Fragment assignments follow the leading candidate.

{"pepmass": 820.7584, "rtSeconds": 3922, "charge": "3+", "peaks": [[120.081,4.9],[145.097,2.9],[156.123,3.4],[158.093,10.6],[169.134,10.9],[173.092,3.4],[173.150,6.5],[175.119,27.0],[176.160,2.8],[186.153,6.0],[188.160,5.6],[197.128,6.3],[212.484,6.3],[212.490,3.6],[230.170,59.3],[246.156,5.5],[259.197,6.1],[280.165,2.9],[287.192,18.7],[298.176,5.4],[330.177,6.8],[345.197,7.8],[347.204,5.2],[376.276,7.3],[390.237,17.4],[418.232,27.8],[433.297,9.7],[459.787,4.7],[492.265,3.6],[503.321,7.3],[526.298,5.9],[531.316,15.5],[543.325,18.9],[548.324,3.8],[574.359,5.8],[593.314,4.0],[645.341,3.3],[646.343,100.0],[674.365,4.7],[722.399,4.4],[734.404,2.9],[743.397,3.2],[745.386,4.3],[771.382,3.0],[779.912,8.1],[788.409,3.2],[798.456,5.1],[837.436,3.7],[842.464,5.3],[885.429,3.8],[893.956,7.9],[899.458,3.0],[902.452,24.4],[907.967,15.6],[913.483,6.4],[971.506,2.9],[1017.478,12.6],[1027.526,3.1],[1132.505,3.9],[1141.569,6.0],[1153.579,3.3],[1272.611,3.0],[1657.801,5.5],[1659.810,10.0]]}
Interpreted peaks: y1 175.119, y2 246.156, y3 347.204, y5 543.325, y6 674.365, y7 788.409, y8 902.452, y9 1017.478, y10 1132.505, y11²⁺ 745.386, y14²⁺ 907.967, b1 287.192, b2 418.232, b3 531.316, b4 646.343, b5 743.397, b6 842.464, b7 971.506, b9²⁺ 722.399, b10²⁺ 779.912, b12²⁺ 893.956, y1-NH3 158.093, y3-NH3 330.177, y5-NH3 526.298, y7-NH3 771.382, y8-NH3 885.429, y14-NH3²⁺ 899.458, a1 259.197, a2 390.237, a3 503.321, internal-TA-CO 145.097, internal-PV-CO 169.134, internal-TA 173.092, internal-PV 197.128, internal-PVT-H2O 280.165, internal-PVT 298.176, internal-PVEK(tmt)D 798.456, internal-PVEK(tmt)DD 913.483, intact tag 230.170
Best match: (tmt)-GMLDPVEK(tmt)DDNNMPVTAR
P(correct): 0.99
Modified residues: a TMT 6/10/11-plex tag on the N-terminus and a TMT 6/10/11-plex tag on K8 | Theoretical neutral mass: 2459.2554 Da | Mass error: -0.8 ppm | Bonds covered: 16 of 17 | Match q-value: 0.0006 | Source protein: Peroxiredoxin-6 (Prdx6, O08709) | Protein's organism: Mus musculus | Precursor neutral mass: 2459.253 Da | Order not fixed by the main ion series: P14-V15

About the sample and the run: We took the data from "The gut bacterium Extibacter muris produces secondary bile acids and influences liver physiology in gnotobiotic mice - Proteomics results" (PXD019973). The analysed material came from Mus musculus. Experimental condition: material: liver. Digestion: trypsin. MS used: Q Exactive HF.